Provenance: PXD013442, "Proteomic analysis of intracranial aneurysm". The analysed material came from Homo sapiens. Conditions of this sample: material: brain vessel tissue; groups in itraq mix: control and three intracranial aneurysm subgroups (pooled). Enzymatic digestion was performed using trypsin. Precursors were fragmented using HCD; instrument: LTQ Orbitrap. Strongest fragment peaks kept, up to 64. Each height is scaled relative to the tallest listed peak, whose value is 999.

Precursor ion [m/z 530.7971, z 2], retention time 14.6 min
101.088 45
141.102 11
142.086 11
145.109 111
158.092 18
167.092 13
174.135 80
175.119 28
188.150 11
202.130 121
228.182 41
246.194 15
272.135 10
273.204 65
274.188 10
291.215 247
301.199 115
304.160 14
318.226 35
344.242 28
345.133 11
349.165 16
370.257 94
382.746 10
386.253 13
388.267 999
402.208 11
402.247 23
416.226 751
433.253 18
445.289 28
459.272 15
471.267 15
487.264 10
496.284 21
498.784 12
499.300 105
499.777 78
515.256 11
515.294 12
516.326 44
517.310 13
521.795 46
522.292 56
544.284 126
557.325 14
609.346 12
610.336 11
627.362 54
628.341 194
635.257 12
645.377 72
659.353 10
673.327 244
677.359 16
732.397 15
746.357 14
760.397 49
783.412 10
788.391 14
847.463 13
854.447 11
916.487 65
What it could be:
  (itraq4)-GVDQEPK(itraq4) - 0.99
Formula: C40[13C]6H77N11[15N]2O15
Precursor error: -0.7 ppm
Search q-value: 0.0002
From protein: Cadherin-13 (CDH13, P55290)
Measured neutral mass: 1059.580 Da
Order taken from the database: none
What each peak is: 291.215 y(1)+, 388.267 y(2)+, 517.310 y(3)+, 760.397 y(5)+, 202.130 b(1)+, 301.199 b(2)+, 416.226 b(3)+, 544.284 b(4)+, 673.327 b(5)+, 274.188 y(1)-NH3+, 370.257 y(2)-H2O+, 499.300 y(3)-H2O+, 627.362 y(4)-H2O+, 628.341 y(4)-NH3+, 174.135 a(1)+, 273.204 a(2)+, 521.795 prec-H2O++, 145.109 whole tag